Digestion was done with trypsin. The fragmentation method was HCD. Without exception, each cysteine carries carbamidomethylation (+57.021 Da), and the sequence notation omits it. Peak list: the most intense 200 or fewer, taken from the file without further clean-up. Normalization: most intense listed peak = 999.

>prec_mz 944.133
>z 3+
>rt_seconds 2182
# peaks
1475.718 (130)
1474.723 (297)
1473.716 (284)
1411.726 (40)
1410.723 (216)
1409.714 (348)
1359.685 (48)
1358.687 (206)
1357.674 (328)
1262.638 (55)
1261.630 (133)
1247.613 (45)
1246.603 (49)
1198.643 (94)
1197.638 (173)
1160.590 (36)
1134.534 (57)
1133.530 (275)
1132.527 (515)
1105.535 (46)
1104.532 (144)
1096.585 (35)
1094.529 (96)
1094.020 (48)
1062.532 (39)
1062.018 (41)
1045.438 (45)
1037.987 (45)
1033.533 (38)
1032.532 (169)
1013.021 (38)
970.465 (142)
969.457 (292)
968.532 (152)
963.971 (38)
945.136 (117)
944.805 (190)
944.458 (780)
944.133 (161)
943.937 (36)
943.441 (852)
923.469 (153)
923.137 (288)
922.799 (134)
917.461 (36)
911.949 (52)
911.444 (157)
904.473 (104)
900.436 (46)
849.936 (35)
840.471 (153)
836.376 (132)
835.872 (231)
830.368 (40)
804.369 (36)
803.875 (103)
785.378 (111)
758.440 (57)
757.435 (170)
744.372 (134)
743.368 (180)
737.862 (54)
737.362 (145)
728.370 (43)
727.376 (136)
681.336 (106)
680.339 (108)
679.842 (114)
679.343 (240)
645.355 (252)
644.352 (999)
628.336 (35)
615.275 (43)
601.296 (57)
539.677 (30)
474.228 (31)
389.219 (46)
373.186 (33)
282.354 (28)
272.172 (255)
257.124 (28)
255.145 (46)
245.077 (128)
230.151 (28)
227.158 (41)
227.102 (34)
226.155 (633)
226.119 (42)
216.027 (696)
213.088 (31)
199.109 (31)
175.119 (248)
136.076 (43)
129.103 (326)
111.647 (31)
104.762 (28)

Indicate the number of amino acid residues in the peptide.
Its length is 23 residues.

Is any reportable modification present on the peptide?
Yes. Reportable: oxidation on M17.

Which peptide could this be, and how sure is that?
DEVDRKPEYPKPDTQQM(+15.99)IPFQPR
Confidence: 0.99
Lower-ranked matches: -

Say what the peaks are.
136.076 (immonium Y), 175.119 (y1), 199.109 (internal PE-CO), 213.088 (internal PD), 226.119 (internal QP), 226.155 (internal KP), 227.102 (internal PE), 227.158 (internal KP isotope), 245.077 (b2), 255.145 (y2-NH3), 257.124 (internal QQ), 272.172 (y2), 373.186 (internal PFQ), 389.219 (internal YPK), 615.275 (b5), 644.352 (y5), 645.355 (y5 isotope), 679.343 (b11++), 679.842 (b11++ isotope), 680.339 (b11++ 2nd isotope), 737.362 (y12++), 737.862 (y12++ isotope), 743.368 (b6), 744.372 (b6 isotope), 757.435 (y6), 758.440 (y6 isotope), 785.378 (b13++), 840.471 (y7-CH4SO), 849.936 (y14++), 904.473 (y7), 922.799 (prec-CH4SO+++), 923.137 (prec-CH4SO+++ isotope), 923.469 (prec-CH4SO+++ 2nd isotope), 944.133 (prec+++), 963.971 (b16++), 968.532 (y8-CH4SO), 969.457 (b8), 970.465 (b8 isotope), 1032.532 (y8), 1033.533 (y8 isotope), 1094.020 (b18++), 1094.529 (b18++ isotope), 1096.585 (y9-CH4SO), 1104.532 (a9), 1105.535 (a9 isotope), 1132.527 (b9), 1133.530 (b9 isotope), 1134.534 (b9 2nd isotope), 1160.590 (y9), 1197.638 (y10-CH4SO), 1198.643 (y10-CH4SO isotope), 1261.630 (y10), 1262.638 (y10 isotope), 1357.674 (b11), 1358.687 (b11 isotope), 1359.685 (b11 2nd isotope), 1409.714 (y12-CH4SO), 1410.723 (y12-CH4SO isotope), 1411.726 (y12-CH4SO 2nd isotope), 1473.716 (y12), 1474.723 (y12 isotope), 1475.718 (y12 2nd isotope)

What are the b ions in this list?
b2, b5, b6, b8, b9, b11, b13, b16 and b18.